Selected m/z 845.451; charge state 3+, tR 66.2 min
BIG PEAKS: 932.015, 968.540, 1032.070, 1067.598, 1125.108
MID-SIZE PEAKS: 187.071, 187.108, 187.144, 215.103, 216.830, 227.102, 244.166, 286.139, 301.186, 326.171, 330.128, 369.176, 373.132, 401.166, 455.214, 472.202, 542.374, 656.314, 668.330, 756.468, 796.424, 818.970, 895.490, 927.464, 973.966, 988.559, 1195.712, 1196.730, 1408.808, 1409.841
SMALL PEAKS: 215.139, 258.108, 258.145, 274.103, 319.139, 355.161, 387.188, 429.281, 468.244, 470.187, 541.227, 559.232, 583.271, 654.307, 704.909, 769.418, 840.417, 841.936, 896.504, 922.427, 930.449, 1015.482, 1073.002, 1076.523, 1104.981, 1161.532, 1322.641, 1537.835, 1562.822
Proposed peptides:
1. ADVDASLPEVEGGVKVPDVDIKGPK | confident
Explained intensity: 73%; Neutral mass: 2533.331 Da; Stretches of unproven order: A1-D2, P8-E9, G12-V14, P17-D18, V19-D20, P24-K25
Assigned peaks: 932.015 = y18^2, 968.540 = y9, 1032.070 = y20^2, 1067.598 = y10, 1125.108 = y22^2, 988.559 = y19^2, 301.186 = y3, 1195.712 = y11, 187.071 = b2, 401.166 = b4, 215.103 = int. DV, 286.139 = b3, 1408.808 = y14, 542.374 = y5, 818.970 = y16^2, 472.202 = b5, 244.166 = y2, 455.214 = int. PEVE, 330.128 = int. DVD, 756.468 = y7, 227.102 = int. PE, 326.171 = int. PEV, 187.108 = int. DV-CO, 429.281 = y4, 654.307 = b7-H2O, 541.227 = b6-H2O, 559.232 = b6, 1537.835 = y15, 769.418 = y15^2, 274.103 = int. DAS, 704.909 = y14^2, 387.188 = int. DASL, 258.145 = a3

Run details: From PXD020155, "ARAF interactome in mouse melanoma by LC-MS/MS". The sample was prepared from Mus musculus. Sample details: strain: NRAS-mutated mouse melanoma cells; material: cultured melanoma cells; medium: HAM F-12 with 10% fetal bovine serum; extract: anti-ARAF immunoprecipitation, on-bead tryptic digest. The peptides result from digestion with trypsin. Acquisition details: instrument Q Exactive HF-X, fragmentation HCD.